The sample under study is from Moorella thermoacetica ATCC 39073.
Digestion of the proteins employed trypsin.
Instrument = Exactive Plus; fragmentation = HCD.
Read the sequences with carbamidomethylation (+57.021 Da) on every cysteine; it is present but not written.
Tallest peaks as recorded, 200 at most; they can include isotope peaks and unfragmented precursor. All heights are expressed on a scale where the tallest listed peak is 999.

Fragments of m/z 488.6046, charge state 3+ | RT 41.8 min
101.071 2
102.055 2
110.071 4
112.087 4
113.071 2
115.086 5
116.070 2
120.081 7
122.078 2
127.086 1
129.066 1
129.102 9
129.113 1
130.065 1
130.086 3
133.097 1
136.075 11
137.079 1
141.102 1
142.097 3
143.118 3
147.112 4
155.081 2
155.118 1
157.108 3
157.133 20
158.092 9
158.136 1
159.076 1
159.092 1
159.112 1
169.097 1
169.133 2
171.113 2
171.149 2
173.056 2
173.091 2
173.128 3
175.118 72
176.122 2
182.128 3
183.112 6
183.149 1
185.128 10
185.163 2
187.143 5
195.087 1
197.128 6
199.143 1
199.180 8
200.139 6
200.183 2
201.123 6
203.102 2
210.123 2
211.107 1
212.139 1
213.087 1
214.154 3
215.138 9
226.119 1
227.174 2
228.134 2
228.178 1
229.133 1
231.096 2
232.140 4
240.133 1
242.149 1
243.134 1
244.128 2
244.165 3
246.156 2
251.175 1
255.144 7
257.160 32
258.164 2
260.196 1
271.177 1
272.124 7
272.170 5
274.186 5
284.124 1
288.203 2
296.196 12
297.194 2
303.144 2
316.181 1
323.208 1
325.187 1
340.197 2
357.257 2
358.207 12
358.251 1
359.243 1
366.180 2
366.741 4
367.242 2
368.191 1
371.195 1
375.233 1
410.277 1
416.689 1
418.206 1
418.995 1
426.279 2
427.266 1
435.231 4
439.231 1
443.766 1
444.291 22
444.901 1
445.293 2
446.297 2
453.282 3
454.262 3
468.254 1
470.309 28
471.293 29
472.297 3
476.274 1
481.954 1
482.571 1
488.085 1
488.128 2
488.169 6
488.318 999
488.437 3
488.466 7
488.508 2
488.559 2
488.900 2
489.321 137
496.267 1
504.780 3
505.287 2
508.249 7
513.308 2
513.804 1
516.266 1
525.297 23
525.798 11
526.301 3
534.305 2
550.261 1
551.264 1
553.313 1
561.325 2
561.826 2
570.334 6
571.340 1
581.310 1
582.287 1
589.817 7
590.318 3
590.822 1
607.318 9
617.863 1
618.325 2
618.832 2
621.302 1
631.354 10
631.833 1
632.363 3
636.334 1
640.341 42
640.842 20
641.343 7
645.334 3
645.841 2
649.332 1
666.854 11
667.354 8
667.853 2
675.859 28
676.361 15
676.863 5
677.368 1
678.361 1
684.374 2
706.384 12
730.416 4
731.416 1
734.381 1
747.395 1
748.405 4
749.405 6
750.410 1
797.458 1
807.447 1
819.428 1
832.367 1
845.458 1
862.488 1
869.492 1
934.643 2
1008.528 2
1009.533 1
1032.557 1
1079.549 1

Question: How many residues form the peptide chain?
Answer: Length: 12 residues.

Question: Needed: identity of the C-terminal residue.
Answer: R = arginine.

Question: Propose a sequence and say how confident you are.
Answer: LATEYRVPVYPR - 99%

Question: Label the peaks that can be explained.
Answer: 102.055 immonium E, 112.087 immonium R-NH3, 129.113 immonium R, 136.075 immonium Y, 137.079 immonium Y M+1, 155.081 AT-H2O internal, 157.108 y1-H2O, 157.133 a2, 158.092 y1-NH3, 158.136 a2 M+1, 169.133 VP-CO internal, 173.091 AT internal, 175.118 y1, 176.122 y1 M+1, 185.128 b2, 197.128 VP internal, 203.102 TE-CO internal, 213.087 TE-H2O internal, 231.096 TE internal, 255.144 y2-NH3, 272.170 y2, 296.196 VPV internal, 316.181 y5^2+, 418.206 y3-NH3, 435.231 y3, 443.766 y7^2+, 525.297 y8^2+, 525.798 y8^2+ M+1, 526.301 y8^2+ M+2, 534.305 y4, 550.261 TEYR internal, 581.310 y9-NH3^2+, 589.817 y9^2+, 590.318 y9^2+ M+1, 590.822 y9^2+ M+2, 631.354 y5, 631.833 y10-NH3^2+, 632.363 y5 M+1, 640.341 y10^2+, 640.842 y10^2+ M+1, 641.343 y10^2+ M+2, 666.854 y11-H2O^2+, 667.354 y11-H2O^2+ M+1, 667.853 y11-H2O^2+ M+2, 675.859 y11^2+, 676.361 y11^2+ M+1, 676.863 y11^2+ M+2, 677.368 y11^2+ M+3, 706.384 a6, 730.416 y6, 731.416 y6 M+1, 734.381 b6, 869.492 y7-NH3, 1032.557 y8-NH3

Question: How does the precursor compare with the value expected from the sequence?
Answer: The m/z calculates to 488.6050, so the error is -0.9 ppm.

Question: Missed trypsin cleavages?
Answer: It contains 1, located after R6.